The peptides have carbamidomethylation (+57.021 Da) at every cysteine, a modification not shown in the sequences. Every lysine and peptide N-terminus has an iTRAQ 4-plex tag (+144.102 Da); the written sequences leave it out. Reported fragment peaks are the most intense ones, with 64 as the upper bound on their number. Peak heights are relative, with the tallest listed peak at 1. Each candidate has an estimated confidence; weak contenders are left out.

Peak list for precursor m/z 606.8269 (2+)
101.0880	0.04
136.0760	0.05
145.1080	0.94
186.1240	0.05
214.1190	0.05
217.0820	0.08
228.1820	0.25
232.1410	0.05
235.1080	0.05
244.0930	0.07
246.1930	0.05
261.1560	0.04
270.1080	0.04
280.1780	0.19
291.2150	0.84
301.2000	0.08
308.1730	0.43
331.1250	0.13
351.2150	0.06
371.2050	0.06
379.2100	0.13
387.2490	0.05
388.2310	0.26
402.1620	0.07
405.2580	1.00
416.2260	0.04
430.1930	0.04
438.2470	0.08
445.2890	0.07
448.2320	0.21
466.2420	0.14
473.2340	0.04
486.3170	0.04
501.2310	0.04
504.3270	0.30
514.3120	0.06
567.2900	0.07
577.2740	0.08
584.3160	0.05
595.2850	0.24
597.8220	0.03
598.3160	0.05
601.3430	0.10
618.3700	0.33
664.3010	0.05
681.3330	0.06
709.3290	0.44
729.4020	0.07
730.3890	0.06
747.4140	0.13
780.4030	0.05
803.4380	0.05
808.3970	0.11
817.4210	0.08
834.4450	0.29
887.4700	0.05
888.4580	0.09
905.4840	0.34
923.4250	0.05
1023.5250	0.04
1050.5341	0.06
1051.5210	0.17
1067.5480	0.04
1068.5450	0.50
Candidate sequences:
- YASENVNK 0.99
Mods: only the fixed ones; Chemical formula: C47[13C]6H85N13[15N]2O17; Explained intensity: 80%; Bonds covered: 7 of 7; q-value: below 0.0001; Measured neutral mass: 1211.639 Da
Ions assigned: Y immonium = 136.0760; cleaved tag = 145.1080; int(NV-CO) = 186.1240; int(NV) = 214.1190; int(SE) = 217.0820; int(EN) = 244.0930; a1+ = 280.1780; y1+ = 291.2150; b1+ = 308.1730; int(SEN) = 331.1250; a2+ = 351.2150; b2+ = 379.2100; y2-H2O+ = 387.2490; y2-NH3+ = 388.2310; int(ASEN) = 402.1620; y2+ = 405.2580; int(SENV) = 430.1930; a3+ = 438.2470; b3-H2O+ = 448.2320; b3+ = 466.2420; y3-H2O+ = 486.3170; y3+ = 504.3270; a4+ = 567.2900; b4-H2O+ = 577.2740; b4+ = 595.2850; precursor-H2O++ = 597.8220; precursor-NH3++ = 598.3160; y4-NH3+ = 601.3430; y4+ = 618.3700; a5+ = 681.3330; b5+ = 709.3290; y5-H2O+ = 729.4020; y5-NH3+ = 730.3890; y5+ = 747.4140; a6+ = 780.4030; b6+ = 808.3970; y6-NH3+ = 817.4210; y6+ = 834.4450; y7-H2O+ = 887.4700; y7-NH3+ = 888.4580; y7+ = 905.4840

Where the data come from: This sample is of Mus musculus origin. The sample: material: sperm; itraq mix: Cmtm4 knockout and wild type. Protease for the digest: trypsin. Spectrometer: Q Exactive.